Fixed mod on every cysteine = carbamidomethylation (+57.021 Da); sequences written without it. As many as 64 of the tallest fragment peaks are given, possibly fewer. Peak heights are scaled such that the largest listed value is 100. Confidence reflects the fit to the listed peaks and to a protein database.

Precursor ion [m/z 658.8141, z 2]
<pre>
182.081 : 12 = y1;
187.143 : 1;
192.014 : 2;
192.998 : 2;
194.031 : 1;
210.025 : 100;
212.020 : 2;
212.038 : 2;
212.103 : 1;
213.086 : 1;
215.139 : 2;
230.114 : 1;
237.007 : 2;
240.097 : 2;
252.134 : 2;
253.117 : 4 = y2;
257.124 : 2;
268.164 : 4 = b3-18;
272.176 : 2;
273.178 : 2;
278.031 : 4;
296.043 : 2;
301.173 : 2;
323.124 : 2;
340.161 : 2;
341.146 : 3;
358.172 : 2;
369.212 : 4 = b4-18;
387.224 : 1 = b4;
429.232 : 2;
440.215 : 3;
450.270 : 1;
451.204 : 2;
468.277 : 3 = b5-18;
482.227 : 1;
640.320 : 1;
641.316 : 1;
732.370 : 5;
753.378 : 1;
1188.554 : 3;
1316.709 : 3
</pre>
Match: ATLTVDTSSSTAY 0.85; or something unlisted 0.15
Mods: none
Elemental formula: C55H89N13O24
Matched intensity: 14%
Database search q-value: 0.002
Residues the ladder does not order: A1-T4, V5-T11

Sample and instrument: In terms of species, the sample is from Mus musculus. Recorded for this sample: strain: C57BL/6J; material: testis; time: 8 weeks of age; extract: calmodulin immunoprecipitation eluate. Enzyme: trypsin. MS used: Q Exactive HF. Processing: isotope clusters collapsed and converted to charge 1; other peaks left as measured.